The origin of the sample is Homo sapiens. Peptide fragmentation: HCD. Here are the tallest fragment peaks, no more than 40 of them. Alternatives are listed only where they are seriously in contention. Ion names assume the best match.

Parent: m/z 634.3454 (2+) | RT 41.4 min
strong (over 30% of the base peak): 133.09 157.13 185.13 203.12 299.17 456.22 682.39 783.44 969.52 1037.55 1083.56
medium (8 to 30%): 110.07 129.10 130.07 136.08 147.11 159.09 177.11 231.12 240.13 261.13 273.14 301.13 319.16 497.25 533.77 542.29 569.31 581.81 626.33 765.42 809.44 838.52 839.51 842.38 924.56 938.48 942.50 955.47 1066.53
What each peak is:
mz,ion
147.11,y1
319.16,y3
456.22,y4
569.31,y5
682.39,y6
783.44,y7
969.52,y8
1083.56,y9
542.29,y9^2
185.13,b2
299.17,b3
129.10,y1-18
765.42,y7-18
1066.53,y9-17
533.77,y9-17^2
157.13,a2
273.14,int NW-28
301.13,int NW
110.07,imm H
159.09,imm W
Possible sequences:
  AINWTLIHGDK [99%]
PTMs: none
Theoretical neutral mass: 1266.6721 Da
Bonds covered: 8 of 10
Protein match: Cytosolic 10-formyltetrahydrofolate dehydrogenase (ALDH1L1, O75891)
Species: Homo sapiens
Observed mass: 1266.676 Da
Residues whose order the peaks leave open: A1-I2, G9-D10